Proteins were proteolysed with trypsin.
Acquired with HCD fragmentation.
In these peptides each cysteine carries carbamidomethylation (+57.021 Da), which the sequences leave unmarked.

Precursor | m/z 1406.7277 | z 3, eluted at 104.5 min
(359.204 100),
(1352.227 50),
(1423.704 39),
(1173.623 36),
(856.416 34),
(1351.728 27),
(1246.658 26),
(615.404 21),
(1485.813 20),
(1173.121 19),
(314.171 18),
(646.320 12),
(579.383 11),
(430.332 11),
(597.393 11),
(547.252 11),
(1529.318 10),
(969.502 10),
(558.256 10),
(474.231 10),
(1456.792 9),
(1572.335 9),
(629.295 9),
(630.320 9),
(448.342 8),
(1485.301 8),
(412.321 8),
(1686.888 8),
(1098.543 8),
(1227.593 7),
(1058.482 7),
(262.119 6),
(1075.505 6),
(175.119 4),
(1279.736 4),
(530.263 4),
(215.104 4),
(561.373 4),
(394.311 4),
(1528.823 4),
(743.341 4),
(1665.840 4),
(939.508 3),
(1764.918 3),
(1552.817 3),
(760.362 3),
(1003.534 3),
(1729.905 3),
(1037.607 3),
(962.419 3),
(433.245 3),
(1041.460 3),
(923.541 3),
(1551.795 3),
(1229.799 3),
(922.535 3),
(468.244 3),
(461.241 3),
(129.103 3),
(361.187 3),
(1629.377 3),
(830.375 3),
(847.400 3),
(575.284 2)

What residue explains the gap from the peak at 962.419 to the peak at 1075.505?
A gap of 113.086 fits leucine or isoleucine (L/I), residue mass 113.084.

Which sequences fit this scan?
VDVFNANSN[Deamidated]LSSGPLPIFPLEQLVNKPVEELPEGVDPSR
Estimated probability: 99%
Other contenders: nothing close

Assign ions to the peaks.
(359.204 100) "y3+",
(1352.227 50) "y24++ 13C",
(1423.704 39) "y13+",
(1173.623 36) "y21++ 13C",
(856.416 34) "y8+",
(1351.728 27) "y24++",
(1246.658 26) "y22++",
(615.404 21) "?",
(1485.813 20) "y27++ 13C",
(1173.121 19) "y21++",
(314.171 18) "b3+",
(646.320 12) "b6+",
(579.383 11) "?",
(430.332 11) "?",
(597.393 11) "?",
(547.252 11) "?",
(1529.318 10) "y28++ 13C",
(969.502 10) "y9+",
(558.256 10) "b5-NH3+",
(474.231 10) "y4+",
(1456.792 9) "y26++",
(1572.335 9) "y29++",
(629.295 9) "b6-NH3+",
(630.320 9) "y6+",
(448.342 8) "?",
(1485.301 8) "y27++",
(412.321 8) "?",
(1686.888 8) "?",
(1098.543 8) "y10+",
(1227.593 7) "y11+",
(1058.482 7) "b10-NH3+",
(262.119 6) "int. FN",
(1075.505 6) "b10+",
(175.119 4) "y1+",
(1279.736 4) "?",
(530.263 4) "?",
(215.104 4) "b2+",
(561.373 4) "?",
(394.311 4) "?",
(1528.823 4) "y28++",
(743.341 4) "b7-NH3+",
(1665.840 4) "y15+",
(939.508 3) "y17++",
(1764.918 3) "y16+",
(1552.817 3) "?",
(760.362 3) "b7+",
(1003.534 3) "y18++",
(1729.905 3) "y32++",
(1037.607 3) "?",
(962.419 3) "b9+",
(433.245 3) "a4+",
(1041.460 3) "?",
(923.541 3) "?",
(1551.795 3) "y14+",
(1229.799 3) "?",
(922.535 3) "?",
(468.244 3) "int. PLEQ",
(461.241 3) "b4+",
(129.103 3) "?",
(361.187 3) "int. VFN",
(1629.377 3) "?",
(830.375 3) "b8-NH3+",
(847.400 3) "b8+",
(575.284 2) "b5+"